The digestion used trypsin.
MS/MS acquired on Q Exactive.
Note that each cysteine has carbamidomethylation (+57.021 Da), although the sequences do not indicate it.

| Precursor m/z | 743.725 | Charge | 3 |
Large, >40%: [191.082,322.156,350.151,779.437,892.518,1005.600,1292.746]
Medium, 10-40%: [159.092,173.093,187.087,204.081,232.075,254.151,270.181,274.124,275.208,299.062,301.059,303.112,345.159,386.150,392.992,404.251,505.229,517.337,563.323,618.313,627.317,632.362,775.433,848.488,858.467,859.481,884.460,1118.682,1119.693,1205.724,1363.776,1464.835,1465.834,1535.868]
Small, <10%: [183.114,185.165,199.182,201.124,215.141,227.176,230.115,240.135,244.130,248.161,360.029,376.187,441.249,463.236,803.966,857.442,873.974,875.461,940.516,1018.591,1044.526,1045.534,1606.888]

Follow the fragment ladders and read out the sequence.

Given a precursor m/z of 743.725 and a charge of 3+, the neutral mass equals 2228.153 Da.

We read the y series from the C-terminus, starting from water plus a proton (19.018):
y2 275.208: +256.190 = a mass that would fit K + K
y3 404.251: +129.043 = E
y4 517.337: +113.086 = L/I
y5 632.362: +115.025 = D
y6 779.437: +147.075 = F
y7 892.518: +113.081 = L/I
y8 1005.600: +113.082 = L/I
y9 1118.682: +113.082 = L/I
y10 1205.724: +87.042 = S
y11 1292.746: +87.022 = S
y12 1363.776: +71.030 = A
y13 1464.835: +101.059 = T
y14 1535.868: +71.033 = A
y15 1606.888: +71.020 = A
Gap between the last y ion and the whole peptide (MH+): 622.27 = a stretch of undetermined residues

b ladder, starting at 1.007 for a proton, read from the N-terminus:
b2 350.151: +349.144 = a gap that may be W + Y (this step gives no order)
b3 463.236: +113.085 = L/I

Joining the ladders at b 463.236 and y 1606.888: 160.04 = C(+57.02)

Combined: (349.144 Da)LCAATASSLLLFDLE(256.190 Da). These steps give only the mass of each gap. Leu and Ile weigh the same, so both are written L.

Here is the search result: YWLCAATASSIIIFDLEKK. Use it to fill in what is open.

- YW: calculated 349.143, observed 349.144
- KK: calculated 256.190, observed 256.190
The whole peptide comes to 2228.155 Da, against 2228.153 measured.

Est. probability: 0.99
Interpreted peaks: 275.208 [y2 +KK], 404.251 [y3 +E], 517.337 [y4 +L], 632.362 [y5 +D], 779.437 [y6 +F], 892.518 [y7 +I], 1005.600 [y8 +I], 1118.682 [y9 +I], 1205.724 [y10 +S], 1292.746 [y11 +S], 1363.776 [y12 +A], 1464.835 [y13 +T], 1535.868 [y14 +A], 1606.888 [y15 +A], 803.966 [y15^2], 940.516 [y17^2 +LC], 350.151 [b2 +YW], 463.236 [b3 +L], 875.461 [y16-NH3^2], 322.156 [a2], 173.093 [int. AT], 183.114 [int. SI-H2O], 199.182 [int. II-CO], 201.124 [int. SI], 204.081 [int. CA-CO], 227.176 [int. II], 232.075 [int. CA], 244.130 [int. AAT], 274.124 [int. LC], 303.112 [int. CAA], 345.159 [int. LCA], 376.187 [int. IFD], 505.229 [int. FDLE], 159.092 [imm W], 1119.693 [y9 isotope], 1465.834 [y13 isotope]